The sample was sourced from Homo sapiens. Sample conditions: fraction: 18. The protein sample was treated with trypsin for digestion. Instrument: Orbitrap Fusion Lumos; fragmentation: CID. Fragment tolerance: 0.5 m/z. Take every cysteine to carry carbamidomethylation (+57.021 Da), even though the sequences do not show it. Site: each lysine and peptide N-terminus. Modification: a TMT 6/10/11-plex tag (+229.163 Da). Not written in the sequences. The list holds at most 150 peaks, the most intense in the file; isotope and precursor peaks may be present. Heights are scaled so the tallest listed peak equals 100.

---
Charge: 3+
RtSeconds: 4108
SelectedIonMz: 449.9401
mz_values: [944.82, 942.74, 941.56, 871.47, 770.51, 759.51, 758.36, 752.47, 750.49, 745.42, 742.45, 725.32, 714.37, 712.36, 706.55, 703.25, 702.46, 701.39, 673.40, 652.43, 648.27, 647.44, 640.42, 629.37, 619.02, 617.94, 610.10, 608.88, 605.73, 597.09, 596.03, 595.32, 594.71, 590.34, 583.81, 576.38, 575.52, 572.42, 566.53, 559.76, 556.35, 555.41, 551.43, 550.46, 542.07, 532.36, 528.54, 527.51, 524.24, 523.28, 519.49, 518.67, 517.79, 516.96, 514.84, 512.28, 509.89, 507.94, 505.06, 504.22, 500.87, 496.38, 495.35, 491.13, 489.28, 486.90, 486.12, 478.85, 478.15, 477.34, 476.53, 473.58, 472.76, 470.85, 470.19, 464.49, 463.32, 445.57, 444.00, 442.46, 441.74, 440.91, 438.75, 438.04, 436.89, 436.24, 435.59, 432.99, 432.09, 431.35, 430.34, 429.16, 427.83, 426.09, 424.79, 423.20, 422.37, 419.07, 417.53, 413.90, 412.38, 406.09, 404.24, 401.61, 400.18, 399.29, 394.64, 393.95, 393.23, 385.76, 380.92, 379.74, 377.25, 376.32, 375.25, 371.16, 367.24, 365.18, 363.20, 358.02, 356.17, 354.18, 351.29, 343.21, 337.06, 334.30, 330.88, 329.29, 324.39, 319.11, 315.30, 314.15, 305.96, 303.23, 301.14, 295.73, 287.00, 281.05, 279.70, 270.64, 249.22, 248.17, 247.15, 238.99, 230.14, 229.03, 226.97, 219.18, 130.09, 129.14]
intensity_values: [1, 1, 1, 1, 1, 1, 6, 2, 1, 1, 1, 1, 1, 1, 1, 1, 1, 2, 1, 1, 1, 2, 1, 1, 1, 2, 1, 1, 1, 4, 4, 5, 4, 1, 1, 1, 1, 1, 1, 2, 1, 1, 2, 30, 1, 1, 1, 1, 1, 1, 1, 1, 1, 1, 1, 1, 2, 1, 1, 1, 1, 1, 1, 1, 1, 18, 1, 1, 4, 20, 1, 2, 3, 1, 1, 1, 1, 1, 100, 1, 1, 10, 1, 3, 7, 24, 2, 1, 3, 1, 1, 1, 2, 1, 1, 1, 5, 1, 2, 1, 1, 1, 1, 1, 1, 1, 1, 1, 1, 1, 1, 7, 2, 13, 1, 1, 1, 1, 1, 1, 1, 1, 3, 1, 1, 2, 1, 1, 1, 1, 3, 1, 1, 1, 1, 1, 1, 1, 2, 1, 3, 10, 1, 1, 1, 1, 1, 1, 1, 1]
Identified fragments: 376.32 (y1), 477.34 (y2), 351.29 (b4(2+)), 758.36 (b5), 379.74 (b5(2+)), 436.24 (b6(2+)), 486.90 (b7(2+)), 315.30 (y4-H2O(2+)), 444.00 (precursor-H2O(3+)), 377.25 (y1 M+1), 478.15 (y2 M+1), 759.51 (b5 M+1)
Match: TLPCGLTK - secure, 99%
Modifications: only the fixed ones; Molecular formula: C54[13C]8H108N12[15N]2O16S; Theoretical neutral mass: 1346.7998 Da; Precursor error: -1.0 ppm; Cleavages seen: 4 of 7; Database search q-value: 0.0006; Protein: Laminin subunit gamma-2 (LAMC2, Q13753); Species: Homo sapiens